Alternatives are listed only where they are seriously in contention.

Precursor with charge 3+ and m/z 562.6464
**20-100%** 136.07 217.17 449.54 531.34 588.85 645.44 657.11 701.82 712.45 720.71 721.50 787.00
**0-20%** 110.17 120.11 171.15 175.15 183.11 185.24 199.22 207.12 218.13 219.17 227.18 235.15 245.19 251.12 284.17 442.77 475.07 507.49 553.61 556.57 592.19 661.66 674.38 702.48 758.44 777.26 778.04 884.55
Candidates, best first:
  IGLLLDM[Dioxidation]PLRDIER, 90%
Matched intensity: 42% | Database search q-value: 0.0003 | Order not shown by the fragments: M7-E13
Peak labels:
b2+ 171.15
y1+ 175.15
b3+ 284.17
y8++ 531.34
y9++ 588.85
y10++ 645.44
y11++ 701.82
y12++ 758.44
y13++ 787.00

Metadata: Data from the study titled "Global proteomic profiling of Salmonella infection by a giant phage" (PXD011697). Sample details: organism: Salmonella enterica serovar Typhimurium; material: cells; medium: M9CA medium with glucose. Digestion enzyme: trypsin. Mass spectrometer: Orbitrap Fusion Lumos. Low-resolution MS/MS; allow 0.5 m/z on fragment masses.